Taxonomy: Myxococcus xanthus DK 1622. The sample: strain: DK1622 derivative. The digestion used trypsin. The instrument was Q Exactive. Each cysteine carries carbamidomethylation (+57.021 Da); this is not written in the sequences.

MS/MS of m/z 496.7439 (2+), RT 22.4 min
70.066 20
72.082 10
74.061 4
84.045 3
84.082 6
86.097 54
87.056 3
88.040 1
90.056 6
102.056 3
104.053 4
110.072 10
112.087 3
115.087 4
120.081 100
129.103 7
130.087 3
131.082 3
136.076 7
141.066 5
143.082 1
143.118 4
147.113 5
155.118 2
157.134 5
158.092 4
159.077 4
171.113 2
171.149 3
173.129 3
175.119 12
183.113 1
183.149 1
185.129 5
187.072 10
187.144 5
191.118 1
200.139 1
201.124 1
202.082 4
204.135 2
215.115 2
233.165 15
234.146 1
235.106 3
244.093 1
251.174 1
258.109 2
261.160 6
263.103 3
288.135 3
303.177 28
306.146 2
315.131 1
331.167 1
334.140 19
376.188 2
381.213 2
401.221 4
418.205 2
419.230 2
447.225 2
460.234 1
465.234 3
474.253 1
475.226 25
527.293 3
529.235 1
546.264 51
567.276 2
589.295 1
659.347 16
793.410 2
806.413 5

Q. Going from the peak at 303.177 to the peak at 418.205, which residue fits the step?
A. The distance between the peaks is 115.028, which fits the residue mass of aspartate (D), 115.027.

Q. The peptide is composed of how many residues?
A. A total of 10 residues.

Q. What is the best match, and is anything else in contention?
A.
1. ADFLAGDAGR: 0.99

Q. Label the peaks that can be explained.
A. L/I immonium at 86.097 | D immonium at 88.040 | R-NH3 immonium at 112.087 | F immonium at 120.081 | internal LA-CO at 157.134 | y1-NH3+ at 158.092 | a2+ at 159.077 | y1+ at 175.119 | internal LA at 185.129 | b2+ at 187.072 | y2-NH3+ at 215.115 | internal FL-CO at 233.165 | internal DF-CO at 235.106 | internal AGD at 244.093 | internal FL at 261.160 | internal DF at 263.103 | y3+ at 303.177 | a3+ at 306.146 | internal AGDA at 315.131 | b3+ at 334.140 | internal DFL at 376.188 | y4+ at 418.205 | a4+ at 419.230 | b4+ at 447.225 | y5+ at 475.226 | y6-NH3+ at 529.235 | y6+ at 546.264 | y7+ at 659.347 | y8+ at 806.413

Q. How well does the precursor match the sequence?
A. Theoretical m/z = 496.7434, thus error = +0.9 ppm.